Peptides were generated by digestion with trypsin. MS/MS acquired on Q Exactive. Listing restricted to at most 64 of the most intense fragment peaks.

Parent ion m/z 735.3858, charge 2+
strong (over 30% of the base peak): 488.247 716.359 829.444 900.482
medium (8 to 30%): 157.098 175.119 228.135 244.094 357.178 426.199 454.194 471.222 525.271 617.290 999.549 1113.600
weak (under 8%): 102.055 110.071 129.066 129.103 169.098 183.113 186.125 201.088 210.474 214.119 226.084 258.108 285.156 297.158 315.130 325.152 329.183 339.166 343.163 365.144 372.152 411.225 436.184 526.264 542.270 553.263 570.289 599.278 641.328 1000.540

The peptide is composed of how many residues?
Number of residues: 14.

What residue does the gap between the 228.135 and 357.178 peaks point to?
Difference 129.043, in line with glutamate (E) (residue mass 129.043).

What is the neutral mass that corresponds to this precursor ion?
Take the m/z, subtract 1.00728, multiply what remains by 2, and you get 1468.757 Da.

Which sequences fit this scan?
VGAENVAIVEPSER, very high, 99%

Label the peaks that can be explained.
175.12 y1+ | 488.25 y4+ | 617.29 y5+ | 716.36 y6+ | 829.44 y7+ | 900.48 y8+ | 999.55 y9+ | 1113.60 y10+ | 157.10 b2+ | 228.14 b3+ | 357.18 b4+ | 471.22 b5+ | 570.29 b6+ | 641.33 b7+ | 599.28 y5-H2O+ | 339.17 b4-H2O+ | 454.19 b5-NH3+ | 553.26 b6-NH3+ | 129.10 a2+ | 329.18 a4+ | 129.07 internal-GA | 186.13 internal-NV-CO | 201.09 internal-AE | 214.12 internal-NV | 226.08 internal-EN-H2O | 244.09 internal-EN | 258.11 internal-GAE | 285.16 internal-NVA | 315.13 internal-AEN | 325.15 internal-ENV-H2O | 343.16 internal-ENV | 372.15 internal-GAEN | 102.06 E immonium

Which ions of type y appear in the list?
y1, y4, y5, y6, y7, y8, y9 and y10.

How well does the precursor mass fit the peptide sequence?
By calculation the m/z is 735.3834, which means an error of +3.3 ppm.